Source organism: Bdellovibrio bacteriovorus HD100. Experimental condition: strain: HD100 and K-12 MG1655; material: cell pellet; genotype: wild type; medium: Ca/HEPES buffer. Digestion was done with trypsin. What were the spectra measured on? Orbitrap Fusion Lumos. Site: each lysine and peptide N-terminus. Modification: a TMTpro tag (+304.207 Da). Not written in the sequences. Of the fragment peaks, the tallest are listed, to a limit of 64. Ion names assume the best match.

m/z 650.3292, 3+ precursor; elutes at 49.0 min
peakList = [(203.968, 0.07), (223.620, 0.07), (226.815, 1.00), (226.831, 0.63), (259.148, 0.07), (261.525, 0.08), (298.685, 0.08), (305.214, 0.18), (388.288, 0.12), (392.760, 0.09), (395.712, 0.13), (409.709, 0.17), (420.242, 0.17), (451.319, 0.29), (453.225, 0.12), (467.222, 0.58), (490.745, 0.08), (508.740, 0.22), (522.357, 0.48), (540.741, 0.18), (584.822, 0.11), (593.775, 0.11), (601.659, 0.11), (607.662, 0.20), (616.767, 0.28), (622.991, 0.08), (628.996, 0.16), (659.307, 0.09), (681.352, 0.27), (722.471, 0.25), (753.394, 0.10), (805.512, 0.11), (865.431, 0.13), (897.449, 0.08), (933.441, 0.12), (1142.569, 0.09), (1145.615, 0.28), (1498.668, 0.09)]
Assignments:
* 451.319 = y1 +K
* 522.357 = y2 +A
* 722.471 = y4 +SL
* 420.242 = b1 +D
* 681.352 = b4 +FGG
* 409.709 = b5²⁺ +H
* 933.441 = b6 +D
* 467.222 = b6²⁺
* 540.741 = b7²⁺ +M[+15.9949]
* 1498.668 = b11
* 805.512 = y5-CH4SO
* 628.996 = prec-CH4SO³⁺
* 305.214 = cleaved tag
Peptide matches: {"DFGGHDM[+15.9949]M[+15.9949]SLAK": "99%"}
Mods: oxidation on M7 and oxidation on M8
Elemental formula: C71[13C]14H135N17[15N]4O26S2
Monoisotopic mass: 1947.9680 Da
Share of listed intensity explained: 41%
Protein: Pyruvate dehydrogenase E1 component (ace, Q6MQR6)
Species: Bdellovibrio bacteriovorus